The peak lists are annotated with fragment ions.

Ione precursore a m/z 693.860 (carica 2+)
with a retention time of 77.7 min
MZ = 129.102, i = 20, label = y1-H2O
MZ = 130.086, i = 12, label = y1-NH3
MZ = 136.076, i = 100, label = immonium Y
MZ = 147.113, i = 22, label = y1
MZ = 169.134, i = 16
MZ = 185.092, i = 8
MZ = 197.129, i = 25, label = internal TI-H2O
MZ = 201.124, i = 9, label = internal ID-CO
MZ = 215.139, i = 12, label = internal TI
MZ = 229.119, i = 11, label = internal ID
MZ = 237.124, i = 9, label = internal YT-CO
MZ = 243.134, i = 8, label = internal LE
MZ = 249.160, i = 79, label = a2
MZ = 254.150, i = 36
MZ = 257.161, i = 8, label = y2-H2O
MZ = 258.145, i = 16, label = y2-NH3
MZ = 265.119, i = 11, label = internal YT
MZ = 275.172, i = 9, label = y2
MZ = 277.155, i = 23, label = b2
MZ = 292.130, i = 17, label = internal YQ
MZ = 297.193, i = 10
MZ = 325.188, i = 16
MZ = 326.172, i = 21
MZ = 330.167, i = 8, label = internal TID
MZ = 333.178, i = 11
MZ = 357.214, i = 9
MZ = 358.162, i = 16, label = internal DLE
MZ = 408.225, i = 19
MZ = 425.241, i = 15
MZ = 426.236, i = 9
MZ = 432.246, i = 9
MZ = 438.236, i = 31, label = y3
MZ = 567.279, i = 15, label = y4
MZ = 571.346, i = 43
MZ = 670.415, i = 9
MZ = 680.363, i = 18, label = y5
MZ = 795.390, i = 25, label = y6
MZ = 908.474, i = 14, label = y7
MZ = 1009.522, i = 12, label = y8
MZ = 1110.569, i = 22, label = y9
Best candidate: IYTTIDLEYQK, 0.99
Modified residues: none | Elemental formula: C64H99N13O21 | Calculated mass: 1385.7078 Da | Matched intensity: 70% | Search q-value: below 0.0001 | Neutral mass: 1385.705 Da | Order not shown by the fragments: I1-Y2

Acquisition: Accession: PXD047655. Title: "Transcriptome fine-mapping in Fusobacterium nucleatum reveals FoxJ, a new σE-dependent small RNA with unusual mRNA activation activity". The sample originates from Fusobacterium nucleatum subsp. nucleatum ATCC 23726. The sample was digested using trypsin. Fragmentation: HCD; instrument: Orbitrap Fusion.